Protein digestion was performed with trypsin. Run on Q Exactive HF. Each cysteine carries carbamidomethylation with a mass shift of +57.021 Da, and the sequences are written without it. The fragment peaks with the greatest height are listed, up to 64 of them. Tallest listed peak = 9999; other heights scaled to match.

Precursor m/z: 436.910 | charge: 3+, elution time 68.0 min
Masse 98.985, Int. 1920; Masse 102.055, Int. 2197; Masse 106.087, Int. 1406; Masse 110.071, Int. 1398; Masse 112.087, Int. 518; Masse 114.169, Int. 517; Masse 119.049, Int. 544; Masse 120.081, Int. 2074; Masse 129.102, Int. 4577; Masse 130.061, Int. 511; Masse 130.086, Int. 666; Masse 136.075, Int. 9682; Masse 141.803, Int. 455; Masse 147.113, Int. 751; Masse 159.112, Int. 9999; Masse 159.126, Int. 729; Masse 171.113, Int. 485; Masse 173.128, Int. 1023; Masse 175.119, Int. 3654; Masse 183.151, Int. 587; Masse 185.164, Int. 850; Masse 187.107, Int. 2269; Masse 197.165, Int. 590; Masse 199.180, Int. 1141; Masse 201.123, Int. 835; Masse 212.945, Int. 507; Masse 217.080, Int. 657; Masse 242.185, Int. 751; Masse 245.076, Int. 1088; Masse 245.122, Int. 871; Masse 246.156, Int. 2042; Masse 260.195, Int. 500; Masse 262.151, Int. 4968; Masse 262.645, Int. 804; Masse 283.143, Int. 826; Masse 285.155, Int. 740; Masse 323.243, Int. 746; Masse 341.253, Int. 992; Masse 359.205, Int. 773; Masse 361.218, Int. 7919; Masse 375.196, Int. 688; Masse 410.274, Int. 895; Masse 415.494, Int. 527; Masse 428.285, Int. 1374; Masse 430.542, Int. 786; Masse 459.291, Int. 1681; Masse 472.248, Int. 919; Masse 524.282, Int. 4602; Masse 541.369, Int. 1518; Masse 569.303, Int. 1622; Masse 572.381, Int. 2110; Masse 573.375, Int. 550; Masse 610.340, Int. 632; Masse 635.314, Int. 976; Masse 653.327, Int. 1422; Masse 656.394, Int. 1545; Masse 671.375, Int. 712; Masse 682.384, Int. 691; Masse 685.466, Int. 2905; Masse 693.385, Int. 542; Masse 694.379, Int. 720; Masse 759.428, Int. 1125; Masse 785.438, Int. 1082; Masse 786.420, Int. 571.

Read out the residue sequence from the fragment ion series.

Taking the precursor at m/z 436.910 with its charge of 3+, we get a neutral mass of 1307.708 Da.

y series, read from the C-terminus, beginning at water plus a proton (19.018):
y1 175.119: +156.101 = R
y2 262.151: +87.032 = S
y3 361.218: +99.067 = V
y4 524.282: +163.064 = Y
y5 653.327: +129.045 = E
Subtract the last y ion from the whole peptide (MH+): 655.39 = an unread stretch

From the N-terminus, the b series, with one proton (1.007) as its origin:
b2 242.185: +241.178 = tentatively K + L/I, order unknown
b3 341.253: +99.068 = V
b4 428.285: +87.032 = S
b5 541.369: +113.084 = L/I
b6 656.394: +115.025 = D
b7 785.438: +129.044 = E

Result: {241.178}VSLDEYVSR, incomplete where a mass is shown. Any L could be I.

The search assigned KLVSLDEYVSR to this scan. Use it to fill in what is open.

KL accounts for the 241.178 gap (calc. 241.179).
Peptide mass: 1307.709 Da (calculated).

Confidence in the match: secure
Peak annotations:
102.055 → imm. E
112.087 → imm. R-NH3
136.075 → imm. Y
159.112 → VS-CO internal
173.128 → SL-CO internal
175.119 → y1
187.107 → VS internal
201.123 → SL internal
217.080 → DE-CO internal
242.185 → b2
245.076 → DE internal
245.122 → y2-NH3
262.151 → y2
262.645 → y4++
323.243 → b3-H2O
341.253 → b3
361.218 → y3
410.274 → b4-H2O
428.285 → b4
524.282 → y4
541.369 → b5
635.314 → y5-H2O
653.327 → y5
656.394 → b6
785.438 → b7